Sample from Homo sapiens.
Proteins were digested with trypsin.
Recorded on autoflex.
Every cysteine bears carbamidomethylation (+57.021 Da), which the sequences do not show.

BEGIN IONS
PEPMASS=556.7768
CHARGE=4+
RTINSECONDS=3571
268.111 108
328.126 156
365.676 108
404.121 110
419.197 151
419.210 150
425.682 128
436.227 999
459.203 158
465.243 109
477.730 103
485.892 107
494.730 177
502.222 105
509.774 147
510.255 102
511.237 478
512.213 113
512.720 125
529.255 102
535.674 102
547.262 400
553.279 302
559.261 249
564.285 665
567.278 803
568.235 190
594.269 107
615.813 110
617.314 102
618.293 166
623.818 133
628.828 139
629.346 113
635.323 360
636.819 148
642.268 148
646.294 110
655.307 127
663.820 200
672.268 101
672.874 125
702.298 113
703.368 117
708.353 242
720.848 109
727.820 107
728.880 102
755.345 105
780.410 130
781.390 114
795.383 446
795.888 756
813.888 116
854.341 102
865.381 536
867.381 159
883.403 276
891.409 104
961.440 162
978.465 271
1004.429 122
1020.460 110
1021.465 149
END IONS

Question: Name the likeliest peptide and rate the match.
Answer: {"NNFEHIQHIIIDDAQNFR": "high"}

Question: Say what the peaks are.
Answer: 419.210 y3-17, 436.227 y3, 502.222 b8-17(2+), 547.262 y4-17, 564.285 y4, 567.278 b9(2+), 618.293 y5-17, 623.818 b10(2+), 635.323 y5, 642.268 b5, 728.880 b12-18(2+), 755.345 b6, 795.383 b13(2+), 795.888 b13(2+) isotope, 865.381 y7, 883.403 b7, 961.440 y8-17, 978.465 y8, 1020.460 b8

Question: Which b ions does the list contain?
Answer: b5, b6, b7, b8, b9, b10 and b13.

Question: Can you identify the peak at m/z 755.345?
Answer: You are looking at b6 at m/z 755.345, which corresponds to the first 6 residues (NNFEHI), charge 1+.

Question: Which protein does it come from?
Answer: Schlafen family member 5 (SLFN5, Q08AF3), residues 638 to 655.

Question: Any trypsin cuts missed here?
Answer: Zero missed sites.